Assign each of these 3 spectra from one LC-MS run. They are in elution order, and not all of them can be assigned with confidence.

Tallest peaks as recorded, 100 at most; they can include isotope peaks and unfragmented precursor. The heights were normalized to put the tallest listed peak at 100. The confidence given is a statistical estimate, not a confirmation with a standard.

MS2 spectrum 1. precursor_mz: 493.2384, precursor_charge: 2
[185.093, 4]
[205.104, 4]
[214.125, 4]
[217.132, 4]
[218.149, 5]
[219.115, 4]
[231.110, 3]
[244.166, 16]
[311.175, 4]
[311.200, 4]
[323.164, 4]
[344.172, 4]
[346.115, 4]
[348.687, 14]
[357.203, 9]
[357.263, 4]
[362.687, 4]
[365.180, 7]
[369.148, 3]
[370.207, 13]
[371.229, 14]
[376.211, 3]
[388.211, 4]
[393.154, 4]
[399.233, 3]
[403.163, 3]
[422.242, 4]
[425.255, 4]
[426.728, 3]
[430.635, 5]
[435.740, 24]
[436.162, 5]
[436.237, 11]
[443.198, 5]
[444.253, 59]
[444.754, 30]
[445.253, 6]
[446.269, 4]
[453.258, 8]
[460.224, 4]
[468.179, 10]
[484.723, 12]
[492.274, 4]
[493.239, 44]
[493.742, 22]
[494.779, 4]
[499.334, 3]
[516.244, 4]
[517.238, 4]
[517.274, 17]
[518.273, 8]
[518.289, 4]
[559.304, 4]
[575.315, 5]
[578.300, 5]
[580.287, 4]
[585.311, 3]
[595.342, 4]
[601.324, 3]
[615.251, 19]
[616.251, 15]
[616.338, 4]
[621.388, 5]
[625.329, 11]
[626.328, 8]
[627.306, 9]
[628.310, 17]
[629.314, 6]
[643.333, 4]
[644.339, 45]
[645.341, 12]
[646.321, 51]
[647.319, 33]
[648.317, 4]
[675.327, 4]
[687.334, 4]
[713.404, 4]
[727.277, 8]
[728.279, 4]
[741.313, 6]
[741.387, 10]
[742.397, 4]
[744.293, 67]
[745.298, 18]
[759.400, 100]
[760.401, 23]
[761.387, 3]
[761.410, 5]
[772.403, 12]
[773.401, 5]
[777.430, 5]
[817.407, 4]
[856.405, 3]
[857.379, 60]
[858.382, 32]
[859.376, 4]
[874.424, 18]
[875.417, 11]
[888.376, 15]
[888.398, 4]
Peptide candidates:
  KLEFGS[+79.9663]PK: 99%
Fragment matches:
759.400,y7-H3PO4
744.293,y6
857.379,y7
444.253,precursor-H3PO4++
646.321,y6-H3PO4
644.339,b6-H3PO4
493.239,precursor++
647.319,y6-H3PO4 M+1
858.382,y7 M+1
444.754,precursor-H3PO4++ M+1
760.401,y7-H3PO4 M+1
493.742,precursor++ M+1
615.251,y5
745.298,y6 M+1
517.274,y5-H3PO4
244.166,y2
616.251,y5 M+1
371.229,b3
370.207,y4-H3PO4
484.723,precursor-NH3++
645.341,b6-H3PO4 M+1
468.179,y4
741.387,b7-H3PO4
727.277,y6-NH3
518.273,y5-H3PO4 M+1
445.253,precursor-H3PO4++ M+2
575.315,b5
761.410,y7-H3PO4 M+2
518.289,b4
393.154,y3-H2O
648.317,y6-H3PO4 M+2
742.397,b7-H3PO4 M+1
728.279,y6-NH3 M+1

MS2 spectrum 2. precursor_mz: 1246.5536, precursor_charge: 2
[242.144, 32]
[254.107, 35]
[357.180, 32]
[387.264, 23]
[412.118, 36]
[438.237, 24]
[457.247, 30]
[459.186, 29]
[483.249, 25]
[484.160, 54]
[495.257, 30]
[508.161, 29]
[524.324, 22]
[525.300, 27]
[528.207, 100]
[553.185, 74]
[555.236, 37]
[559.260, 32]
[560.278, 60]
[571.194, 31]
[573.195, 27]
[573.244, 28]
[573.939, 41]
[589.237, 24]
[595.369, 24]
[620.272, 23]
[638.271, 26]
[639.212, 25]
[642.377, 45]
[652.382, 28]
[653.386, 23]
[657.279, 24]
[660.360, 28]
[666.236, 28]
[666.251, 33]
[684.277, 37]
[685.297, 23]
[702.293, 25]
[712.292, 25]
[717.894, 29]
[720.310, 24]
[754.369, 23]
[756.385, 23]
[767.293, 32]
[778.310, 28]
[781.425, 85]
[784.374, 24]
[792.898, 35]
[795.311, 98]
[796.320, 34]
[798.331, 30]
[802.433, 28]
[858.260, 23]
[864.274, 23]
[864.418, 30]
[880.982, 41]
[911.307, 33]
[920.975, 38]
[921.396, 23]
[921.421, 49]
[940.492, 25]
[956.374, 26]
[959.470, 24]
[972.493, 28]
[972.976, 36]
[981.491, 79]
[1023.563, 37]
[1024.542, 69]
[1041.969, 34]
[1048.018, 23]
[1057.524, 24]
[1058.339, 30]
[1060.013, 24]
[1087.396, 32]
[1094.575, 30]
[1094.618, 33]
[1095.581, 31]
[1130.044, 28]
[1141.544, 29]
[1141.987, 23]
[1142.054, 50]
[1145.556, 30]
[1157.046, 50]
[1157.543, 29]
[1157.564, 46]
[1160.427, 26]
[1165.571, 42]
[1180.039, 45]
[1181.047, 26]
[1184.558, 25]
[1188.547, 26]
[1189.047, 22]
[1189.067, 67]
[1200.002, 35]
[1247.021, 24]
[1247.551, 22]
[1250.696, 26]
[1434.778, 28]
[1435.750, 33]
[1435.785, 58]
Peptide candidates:
  [-17.0265]-QESSS[+79.9663]SLEM[+15.9949]PSGVALEEGAHVLR: 50%
  [-17.0265]-QESSSS[+79.9663]LEM[+15.9949]PSGVALEEGAHVLR: 25%
  [-17.0265]-QESS[+79.9663]SSLEM[+15.9949]PSGVALEEGAHVLR: 15%
  [-17.0265]-QES[+79.9663]SSSLEM[+15.9949]PSGVALEEGAHVLR: 10%
Fragment matches under the best match:
781.425,y7
484.160,b5-H3PO4
1142.054,y22-H3PO4++
684.277,b7-H3PO4
1023.563,y9
911.307,b8
571.194,b6-H3PO4
1095.581,y10 M+1
1094.575,y10
1058.339,b9
717.894,y14++
660.360,y13-H2O++
652.382,y6
1434.778,y14
1250.696,y12
595.369,y5
387.264,y3
653.386,y6 M+1
524.324,y4

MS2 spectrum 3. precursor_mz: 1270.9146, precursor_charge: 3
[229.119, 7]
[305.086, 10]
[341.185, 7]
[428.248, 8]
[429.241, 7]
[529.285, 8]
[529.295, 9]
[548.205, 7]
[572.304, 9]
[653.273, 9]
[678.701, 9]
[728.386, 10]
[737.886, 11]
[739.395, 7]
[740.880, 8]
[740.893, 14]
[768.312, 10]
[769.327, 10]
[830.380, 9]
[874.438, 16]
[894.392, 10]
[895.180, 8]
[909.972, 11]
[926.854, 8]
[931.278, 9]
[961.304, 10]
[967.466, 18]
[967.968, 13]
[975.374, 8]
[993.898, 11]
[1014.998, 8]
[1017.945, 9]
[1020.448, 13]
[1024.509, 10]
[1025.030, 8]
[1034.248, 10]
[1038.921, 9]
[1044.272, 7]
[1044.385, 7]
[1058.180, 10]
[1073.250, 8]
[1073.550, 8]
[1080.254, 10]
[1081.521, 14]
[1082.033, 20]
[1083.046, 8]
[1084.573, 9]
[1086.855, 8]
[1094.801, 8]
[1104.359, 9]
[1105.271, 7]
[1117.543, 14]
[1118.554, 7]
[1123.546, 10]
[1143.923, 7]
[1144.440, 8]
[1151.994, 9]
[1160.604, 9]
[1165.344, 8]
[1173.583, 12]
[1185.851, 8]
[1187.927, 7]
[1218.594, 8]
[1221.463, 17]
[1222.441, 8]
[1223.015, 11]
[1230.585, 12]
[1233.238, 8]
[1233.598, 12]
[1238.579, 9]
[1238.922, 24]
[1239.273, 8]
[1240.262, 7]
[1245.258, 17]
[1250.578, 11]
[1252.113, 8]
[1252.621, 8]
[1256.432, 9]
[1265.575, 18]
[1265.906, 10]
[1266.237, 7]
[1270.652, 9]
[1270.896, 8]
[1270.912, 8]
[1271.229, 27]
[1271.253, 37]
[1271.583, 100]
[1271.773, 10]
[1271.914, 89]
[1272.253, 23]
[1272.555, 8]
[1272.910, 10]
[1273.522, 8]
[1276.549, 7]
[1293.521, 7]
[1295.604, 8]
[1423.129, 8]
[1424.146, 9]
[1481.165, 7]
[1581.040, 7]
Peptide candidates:
  KEGITGPPADSSKPIGPDDAIDALSSDFTC[+57.0215]GSPT[+79.9663]AAGK: 60%
  KEGITGPPADSSKPIGPDDAIDALSSDFTC[+57.0215]GS[+79.9663]PTAAGK: 30%
Fragment matches under the best match:
967.466,b20++
874.438,b18++
1081.521,b22++
967.968,b20++ M+1
1173.583,b24++
768.312,y8
529.295,b5
830.380,y9-H3PO4
1423.129,y28++
1270.912,precursor+++
1014.998,b21-H2O++
428.248,b4
1252.621,b26-NH3++ M+1
1252.113,b26-NH3++
429.241,y5-H3PO4

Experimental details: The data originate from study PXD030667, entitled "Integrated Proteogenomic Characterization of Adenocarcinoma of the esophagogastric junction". The analysed material came from Homo sapiens. Proteogenomic study of adenocarcinoma of the esophagogastric junction (AEG), profiling the proteome and phosphoproteome of tumor tissues and paired normal adjacent tissues from 103 untreated patients. Tumor versus normal differences and proteomic subtypes of tumors were examined. Proteolytic enzyme: trypsin. Instrument: autoflex.